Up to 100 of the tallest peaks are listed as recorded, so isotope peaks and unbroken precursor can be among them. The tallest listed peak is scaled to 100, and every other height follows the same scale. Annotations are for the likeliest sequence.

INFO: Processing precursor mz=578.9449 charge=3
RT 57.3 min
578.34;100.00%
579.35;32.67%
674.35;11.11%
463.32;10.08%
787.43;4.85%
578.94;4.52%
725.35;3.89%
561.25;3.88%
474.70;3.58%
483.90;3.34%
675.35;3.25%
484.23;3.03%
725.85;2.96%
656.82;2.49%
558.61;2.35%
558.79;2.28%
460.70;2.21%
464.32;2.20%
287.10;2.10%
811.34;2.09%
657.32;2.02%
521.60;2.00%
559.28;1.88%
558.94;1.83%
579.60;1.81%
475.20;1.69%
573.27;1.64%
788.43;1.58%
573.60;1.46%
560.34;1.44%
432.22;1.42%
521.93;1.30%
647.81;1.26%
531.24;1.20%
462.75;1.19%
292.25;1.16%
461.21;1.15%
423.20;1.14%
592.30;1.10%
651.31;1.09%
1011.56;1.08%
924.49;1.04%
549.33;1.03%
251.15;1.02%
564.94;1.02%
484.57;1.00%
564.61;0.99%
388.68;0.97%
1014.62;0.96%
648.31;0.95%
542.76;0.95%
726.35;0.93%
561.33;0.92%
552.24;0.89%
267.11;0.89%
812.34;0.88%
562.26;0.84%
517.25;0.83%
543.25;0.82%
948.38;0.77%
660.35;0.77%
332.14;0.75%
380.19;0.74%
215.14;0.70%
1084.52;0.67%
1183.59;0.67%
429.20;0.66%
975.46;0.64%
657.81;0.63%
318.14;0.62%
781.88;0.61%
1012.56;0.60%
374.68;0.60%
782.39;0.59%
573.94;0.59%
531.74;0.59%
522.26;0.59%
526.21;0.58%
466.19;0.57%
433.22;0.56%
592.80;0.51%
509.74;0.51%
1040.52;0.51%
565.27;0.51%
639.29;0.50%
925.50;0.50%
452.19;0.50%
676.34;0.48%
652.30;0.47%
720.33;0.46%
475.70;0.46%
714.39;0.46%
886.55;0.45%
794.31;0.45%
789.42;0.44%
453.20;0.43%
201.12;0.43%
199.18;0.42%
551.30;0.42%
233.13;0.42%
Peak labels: 432.22 [y(3) +QER] | 674.35 [y(5) +LE] | 787.43 [y(6) +L] | 924.49 [y(7) +H] | 462.75 [y(7)++] | 1084.52 [y(8) +C[+57.0215]] | 542.76 [y(8)++] | 1183.59 [y(9) +V] | 592.30 [y(9)++] | 656.82 [y(10)++ +E] | 725.35 [y(11)++ +H] | 483.90 [y(11)+++] | 781.88 [y(12)++ +L] | 521.60 [y(12)+++] | 423.20 [b(3) +[+43.0058]-ELH] | 552.24 [b(4) +E] | 651.31 [b(5) +V] | 811.34 [b(6) +C[+57.0215]] | 474.70 [b(7)++ +H] | 531.24 [b(8)++ +L] | 652.30 [b(10)++ +LE] | 543.25 [y(4)-H2O] | 647.81 [y(10)-H2O++] | 573.27 [precursor-NH3+++] | 578.94 [precursor+++] | 251.15 [int(LH)] | 267.11 [int(HE)] | 380.19 [int(LHE)] | 526.21 [int(HEVC[+57.0215])] | 433.22 [y(3) isotope] | 475.20 [b(7)++ isotope] | 475.70 [b(7)++ 2nd isotope] | 484.23 [y(11)+++ isotope] | 484.57 [y(11)+++ 2nd isotope] | 521.93 [y(12)+++ isotope] | 522.26 [y(12)+++ 2nd isotope] | 531.74 [b(8)++ isotope] | 573.60 [precursor-NH3+++ isotope] | 573.94 [precursor-NH3+++ 2nd isotope] | 592.80 [y(9)++ isotope] | 648.31 [y(10)-H2O++ isotope] | 657.32 [y(10)++ isotope] | 657.81 [y(10)++ 2nd isotope] | 675.35 [y(5) isotope] | 725.85 [y(11)++ isotope] | 726.35 [y(11)++ 2nd isotope] | 782.39 [y(12)++ isotope] | 788.43 [y(6) isotope] | 812.34 [b(6) isotope] | 925.50 [y(7) isotope]
Candidates:
1. [+43.0058]-ELHEVC[+57.0215]HLLEQER (very strong, 99%)
Chemical formula: C72H115N23O25S
Monoisotopic mass: 1733.8155 Da
Precursor mass error: -1.5 ppm
Matched intensity: 31%
Taxon: Homo sapiens
Neutral mass: 1733.813 Da
Residues the ladder does not order: L9-E10, Q11-R13

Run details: The sample was sourced from Homo sapiens. Conditions of this sample: strain: BT-474; material: cultured breast cancer cells; extract: full proteome, hydrophilic strong anion exchange fractionation; fraction: 20. Peptides were generated by digestion with trypsin. The fragments were produced by HCD.